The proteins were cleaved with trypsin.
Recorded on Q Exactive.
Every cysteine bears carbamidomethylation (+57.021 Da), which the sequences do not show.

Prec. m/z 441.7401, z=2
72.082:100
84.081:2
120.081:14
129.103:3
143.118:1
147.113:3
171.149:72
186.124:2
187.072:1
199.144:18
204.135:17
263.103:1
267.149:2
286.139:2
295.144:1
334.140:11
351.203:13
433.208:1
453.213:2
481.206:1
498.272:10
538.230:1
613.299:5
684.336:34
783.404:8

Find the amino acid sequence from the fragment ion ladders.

Precursor m/z = 441.7401, charge = 2+, neutral mass = 881.466 Da.

Take water plus a proton (19.018) as the start and read the y series from the C-terminus:
y1 147.113: +128.095 = K
y2 204.135: +57.022 = G
y3 351.203: +147.068 = F
y4 498.272: +147.069 = F
y5 613.299: +115.027 = D
y6 684.336: +71.037 = A
y7 783.404: +99.068 = V
Delta mass, final y ion to intact peptide (MH+): 99.07 = V

The matching peptide is VVADFFGK; 881.465 Da is its calculated mass.

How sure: secure, 99%
Interpreted peaks: imm V (72.082), imm K-17 (84.081), imm F (120.081), y1-18 (129.103), y1 (147.113), a2 (171.149), y2-18 (186.124), internal AD (187.072), b2 (199.144), y2 (204.135), internal DF (263.103), internal FF-28 (267.149), internal VAD (286.139), internal FF (295.144), internal ADF (334.140), y3 (351.203), internal VADF (433.208), internal ADFF (481.206), y4 (498.272), y5 (613.299), y6 (684.336), y7 (783.404)